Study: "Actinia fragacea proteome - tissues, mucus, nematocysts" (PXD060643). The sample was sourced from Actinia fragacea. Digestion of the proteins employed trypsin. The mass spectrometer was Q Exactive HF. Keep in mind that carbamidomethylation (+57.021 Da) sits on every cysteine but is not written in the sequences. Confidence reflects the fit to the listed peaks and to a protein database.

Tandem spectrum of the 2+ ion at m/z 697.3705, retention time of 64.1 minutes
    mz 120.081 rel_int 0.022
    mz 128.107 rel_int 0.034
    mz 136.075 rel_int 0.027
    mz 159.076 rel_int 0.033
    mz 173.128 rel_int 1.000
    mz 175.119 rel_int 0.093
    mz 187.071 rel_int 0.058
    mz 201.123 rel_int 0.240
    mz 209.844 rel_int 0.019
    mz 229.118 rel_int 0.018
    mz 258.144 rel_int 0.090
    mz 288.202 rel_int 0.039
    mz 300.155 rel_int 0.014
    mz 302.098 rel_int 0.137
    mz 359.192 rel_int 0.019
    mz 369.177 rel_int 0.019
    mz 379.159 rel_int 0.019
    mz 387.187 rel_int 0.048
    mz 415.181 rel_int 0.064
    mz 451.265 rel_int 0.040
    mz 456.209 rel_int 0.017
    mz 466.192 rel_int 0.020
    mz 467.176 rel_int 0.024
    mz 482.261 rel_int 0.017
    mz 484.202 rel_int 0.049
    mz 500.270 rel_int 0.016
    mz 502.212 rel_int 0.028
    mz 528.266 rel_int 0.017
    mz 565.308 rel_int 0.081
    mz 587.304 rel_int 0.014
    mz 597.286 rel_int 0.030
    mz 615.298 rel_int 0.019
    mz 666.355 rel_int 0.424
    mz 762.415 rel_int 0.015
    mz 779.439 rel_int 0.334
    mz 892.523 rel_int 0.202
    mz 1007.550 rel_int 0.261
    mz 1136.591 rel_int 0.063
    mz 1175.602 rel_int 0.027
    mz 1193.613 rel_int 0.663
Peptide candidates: {"SIGEDLITNYIR": "99%"}
Modified residues: none; Formula: C61H100N16O21; Calculated monoisotopic mass: 1392.7249 Da; Explained intensity: 96%; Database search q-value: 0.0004
Fragment annotation:
* 136.075 = Y immonium
* 159.076 = internal GE-CO
* 173.128 = a2+
* 175.119 = y1+
* 187.071 = internal GE
* 201.123 = b2+
* 229.118 = internal DL
* 258.144 = b3+
* 288.202 = y2+
* 300.155 = internal IGE
* 302.098 = internal GED
* 359.192 = a4+
* 369.177 = b4-H2O+
* 379.159 = internal TNY
* 387.187 = b4+
* 415.181 = internal IGED
* 451.265 = y3+
* 484.202 = b5-H2O+
* 502.212 = b5+
* 565.308 = y4+
* 587.304 = a6+
* 597.286 = b6-H2O+
* 615.298 = b6+
* 666.355 = y5+
* 762.415 = y6-NH3+
* 779.439 = y6+
* 892.523 = y7+
* 1007.550 = y8+
* 1136.591 = y9+
* 1175.602 = y10-H2O+
* 1193.613 = y10+